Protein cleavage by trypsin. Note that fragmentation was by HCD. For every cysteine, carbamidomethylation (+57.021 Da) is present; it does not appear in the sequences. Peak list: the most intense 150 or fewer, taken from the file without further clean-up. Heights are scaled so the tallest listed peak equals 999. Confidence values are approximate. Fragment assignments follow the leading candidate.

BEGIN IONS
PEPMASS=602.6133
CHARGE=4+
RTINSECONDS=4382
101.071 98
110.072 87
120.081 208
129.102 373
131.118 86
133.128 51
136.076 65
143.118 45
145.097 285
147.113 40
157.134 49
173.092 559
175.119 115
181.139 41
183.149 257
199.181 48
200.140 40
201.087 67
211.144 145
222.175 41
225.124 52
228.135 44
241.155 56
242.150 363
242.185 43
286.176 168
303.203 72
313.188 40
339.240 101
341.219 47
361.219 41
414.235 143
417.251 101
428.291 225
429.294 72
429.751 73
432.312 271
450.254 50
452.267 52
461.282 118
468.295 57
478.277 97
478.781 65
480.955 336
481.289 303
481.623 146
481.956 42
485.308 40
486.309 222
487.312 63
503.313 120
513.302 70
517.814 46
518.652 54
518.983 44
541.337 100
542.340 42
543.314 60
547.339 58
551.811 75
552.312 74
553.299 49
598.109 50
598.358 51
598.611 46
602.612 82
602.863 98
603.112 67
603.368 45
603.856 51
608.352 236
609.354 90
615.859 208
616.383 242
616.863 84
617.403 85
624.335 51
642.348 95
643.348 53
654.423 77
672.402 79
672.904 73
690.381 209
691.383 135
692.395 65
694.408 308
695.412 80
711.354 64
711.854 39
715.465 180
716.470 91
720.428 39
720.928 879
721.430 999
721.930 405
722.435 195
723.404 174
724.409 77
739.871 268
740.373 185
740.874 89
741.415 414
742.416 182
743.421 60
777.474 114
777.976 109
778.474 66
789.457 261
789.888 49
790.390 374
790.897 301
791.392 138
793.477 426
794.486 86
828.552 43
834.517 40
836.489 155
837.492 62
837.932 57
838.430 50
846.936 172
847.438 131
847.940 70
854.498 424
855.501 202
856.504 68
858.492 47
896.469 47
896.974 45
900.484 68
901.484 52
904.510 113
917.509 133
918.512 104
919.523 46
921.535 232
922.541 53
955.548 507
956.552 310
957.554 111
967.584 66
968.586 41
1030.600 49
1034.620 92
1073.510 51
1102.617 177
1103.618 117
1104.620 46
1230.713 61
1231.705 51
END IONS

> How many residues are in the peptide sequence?
Residue count: 21.

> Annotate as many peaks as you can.
175.119 = y1, 461.282 = y4, 608.352 = y5, 721.430 = y6, 361.219 = y6^2, 858.492 = y7, 429.751 = y7^2, 955.548 = y8, 478.277 = y8^2, 1102.617 = y9, 551.811 = y9^2, 1230.713 = y10, 615.859 = y10^2, 672.402 = y11^2, 720.928 = y12^2, 480.955 = y12^3, 777.474 = y13^2, 518.652 = y13^3, 201.087 = b2, 642.348 = b6, 741.415 = b7, 854.498 = b8, 967.584 = b9, 553.299 = b5-H2O, 624.335 = b6-H2O, 723.404 = b7-H2O, 836.489 = b8-H2O, 173.092 = a2, 286.176 = a3, 598.109 = precursor-H2O^4, 598.358 = precursor-NH3^4, 602.612 = precursor^4, 183.149 = internal-LP-CO, 211.144 = internal-LP, 242.185 = internal-LK, 339.240 = internal-PIK, 486.309 = internal-PIKF, 110.072 = Imm-H, 120.081 = Imm-F, 478.781 = y8^2 iso1, 481.289 = y12^3 iso1, 481.623 = y12^3 iso2, 481.956 = y12^3 iso3, 487.312 = internal-PIKF iso1, 518.983 = y13^3 iso1, 552.312 = y9^2 iso1, 598.611 = precursor-NH3^4 iso1, 602.863 = precursor^4 iso1, 603.112 = precursor^4 iso2, 603.368 = precursor^4 iso3, 609.354 = y5 iso1, 643.348 = b6 iso1, 672.904 = y11^2 iso1, 722.435 = y6 iso1, 724.409 = b7-H2O iso1, 742.416 = b7 iso1, 743.421 = b7 iso2, 777.976 = y13^2 iso1, 778.474 = y13^2 iso2, 837.492 = b8-H2O iso1, 855.501 = b8 iso1, 856.504 = b8 iso2, 956.552 = y8 iso1, 957.554 = y8 iso2, 968.586 = b9 iso1, 1103.618 = y9 iso1, 1104.620 = y9 iso2

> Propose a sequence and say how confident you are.
EALKEAVILPIKFPHLFTGKR (99%)

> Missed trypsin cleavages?
3, namely after K4, K12 and K20.

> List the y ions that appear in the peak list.
y1, y4, y5, y6, y7, y8, y9, y10, y11, y12 and y13.